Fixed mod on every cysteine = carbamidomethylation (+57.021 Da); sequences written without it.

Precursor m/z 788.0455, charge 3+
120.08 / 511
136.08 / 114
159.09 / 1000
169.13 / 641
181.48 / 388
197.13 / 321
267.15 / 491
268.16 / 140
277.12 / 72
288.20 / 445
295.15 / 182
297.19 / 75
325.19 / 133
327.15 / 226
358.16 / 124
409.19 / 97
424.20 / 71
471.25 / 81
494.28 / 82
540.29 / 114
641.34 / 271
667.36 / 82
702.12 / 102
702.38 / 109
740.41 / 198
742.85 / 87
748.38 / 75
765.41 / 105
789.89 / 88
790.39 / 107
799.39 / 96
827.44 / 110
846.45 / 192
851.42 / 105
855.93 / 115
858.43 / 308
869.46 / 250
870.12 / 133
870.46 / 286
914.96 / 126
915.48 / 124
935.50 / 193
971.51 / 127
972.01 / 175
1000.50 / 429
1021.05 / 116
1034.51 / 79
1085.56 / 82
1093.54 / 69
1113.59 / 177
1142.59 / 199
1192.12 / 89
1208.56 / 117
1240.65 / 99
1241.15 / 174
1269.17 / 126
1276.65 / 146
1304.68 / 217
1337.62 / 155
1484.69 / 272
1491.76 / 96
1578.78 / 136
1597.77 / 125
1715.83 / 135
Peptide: FFEEVLLFEDELHDHGVSSL, probability 90%
Formula: C109H156N24O35; Calculated mass: 2361.1165 Da; Error: -0.8 ppm; Matched intensity: 22%; Cleavages seen: 9 of 19; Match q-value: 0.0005; Taxon: Homo sapiens; Stretches of unproven order: E4-V5, E11-L12, H13-L20
Fragment assignments: imm(F) = 120.08; a2 = 267.15; b2 = 295.15; b3 = 424.20; y13++ = 742.85; y14-H2O++ = 790.39; y14++ = 799.39; y8 = 851.42; y15++ = 855.93; y18++ = 1034.51; y10 = 1093.54; y11 = 1208.56; y12 = 1337.62; y13 = 1484.69; y14 = 1597.77

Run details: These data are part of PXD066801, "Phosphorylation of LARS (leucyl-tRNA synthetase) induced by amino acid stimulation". The sample derives from Homo sapiens. The sample: strain: HEK293T; material: cells; genotype: overexpression of FLAG-tagged LARS; extract: anti-FLAG affinity purification, in-gel digest of LARS band. The peptides result from digestion with trypsin. Recorded on Orbitrap Eclipse.